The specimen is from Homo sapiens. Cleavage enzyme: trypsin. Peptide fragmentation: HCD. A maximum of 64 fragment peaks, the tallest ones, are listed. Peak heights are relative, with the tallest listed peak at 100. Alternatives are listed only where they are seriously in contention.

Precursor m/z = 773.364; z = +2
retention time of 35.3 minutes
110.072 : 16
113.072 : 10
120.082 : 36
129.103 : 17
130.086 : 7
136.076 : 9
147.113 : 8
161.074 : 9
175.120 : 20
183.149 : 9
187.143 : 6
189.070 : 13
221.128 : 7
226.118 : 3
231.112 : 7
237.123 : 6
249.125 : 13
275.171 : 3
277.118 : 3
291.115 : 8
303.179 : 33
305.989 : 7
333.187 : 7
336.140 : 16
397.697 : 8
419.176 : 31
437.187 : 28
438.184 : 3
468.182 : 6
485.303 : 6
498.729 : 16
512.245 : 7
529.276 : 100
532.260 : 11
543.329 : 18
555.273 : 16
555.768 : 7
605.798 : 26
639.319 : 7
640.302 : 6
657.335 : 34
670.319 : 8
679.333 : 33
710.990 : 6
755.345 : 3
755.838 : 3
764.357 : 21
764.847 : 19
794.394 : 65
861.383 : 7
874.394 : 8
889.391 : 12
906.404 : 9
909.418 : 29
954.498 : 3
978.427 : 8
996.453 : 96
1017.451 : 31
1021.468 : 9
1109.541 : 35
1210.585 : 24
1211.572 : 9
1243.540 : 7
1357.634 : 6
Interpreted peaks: 110.072 imm H, 120.082 imm F, 161.074 a2, 175.120 y1, 189.070 b2, 221.128 int(FT-CO), 226.118 int(QP), 231.112 int(FT-H2O), 249.125 int(FT), 303.179 y2, 336.140 b3, 397.697 y6²⁺, 419.176 b4-H2O, 437.187 b4, 498.729 y8²⁺, 512.245 y4-NH3, 529.276 y4, 532.260 b5-H2O, 555.273 y9²⁺, 605.798 y10²⁺, 639.319 y5-H2O, 640.302 y5-NH3, 657.335 y5, 679.333 y11²⁺, 764.357 precursor-H2O²⁺, 764.847 precursor-NH3²⁺, 794.394 y6, 889.391 b8, 909.418 y7, 996.453 y8, 1017.451 b9, 1109.541 y9, 1210.585 y10, 1243.540 b11
Putative IDs:
  GMFTISDHQPEQR	99%
Elemental formula: C65H100N20O22S
Calculated mass: 1544.7042 Da
Intensity explained: 79%
Bonds covered: 10 of 12
Source protein: Pericentrin (PCNT, O95613)
Residues: 170-182
Protein's organism: Homo sapiens